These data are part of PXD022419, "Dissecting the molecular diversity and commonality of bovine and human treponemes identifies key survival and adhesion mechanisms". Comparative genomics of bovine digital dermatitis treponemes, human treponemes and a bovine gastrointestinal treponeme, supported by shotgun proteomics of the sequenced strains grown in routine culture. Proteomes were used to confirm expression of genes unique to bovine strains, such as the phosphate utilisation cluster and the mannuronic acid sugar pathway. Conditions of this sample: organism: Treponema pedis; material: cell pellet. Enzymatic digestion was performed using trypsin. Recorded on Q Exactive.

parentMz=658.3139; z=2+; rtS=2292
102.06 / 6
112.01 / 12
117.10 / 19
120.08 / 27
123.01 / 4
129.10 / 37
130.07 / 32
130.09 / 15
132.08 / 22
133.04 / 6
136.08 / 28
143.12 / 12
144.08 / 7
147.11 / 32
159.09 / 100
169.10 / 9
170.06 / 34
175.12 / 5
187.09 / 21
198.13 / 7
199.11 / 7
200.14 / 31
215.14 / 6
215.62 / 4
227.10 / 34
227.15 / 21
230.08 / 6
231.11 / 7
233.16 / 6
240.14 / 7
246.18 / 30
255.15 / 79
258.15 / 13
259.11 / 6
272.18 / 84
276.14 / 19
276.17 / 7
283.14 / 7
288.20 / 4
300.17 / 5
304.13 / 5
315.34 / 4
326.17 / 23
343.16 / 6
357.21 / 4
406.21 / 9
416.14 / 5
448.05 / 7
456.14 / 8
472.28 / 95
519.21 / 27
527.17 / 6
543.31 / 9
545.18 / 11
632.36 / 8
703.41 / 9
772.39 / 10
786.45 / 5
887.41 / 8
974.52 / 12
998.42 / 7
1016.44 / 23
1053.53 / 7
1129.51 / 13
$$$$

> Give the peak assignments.
102.06,E immonium
129.10,y1-H2O
130.09,y1-NH3
147.11,y1
159.09,W immonium
246.18,y2
272.18,a2
300.17,b2
326.17,internal PEV
357.21,y3-H2O
416.14,internal DDNA
472.28,y4
543.31,y5
772.39,y7
887.41,y8

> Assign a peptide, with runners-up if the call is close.
WLEDDNAPEVK (prob. 99%)

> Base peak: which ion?
At m/z 159.09: W immonium, corresponding to the immonium ion of tryptophan.

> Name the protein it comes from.
prolyl oligopeptidase (TPE_0822, S5ZYW0, Treponema pedis), residues 23 to 33.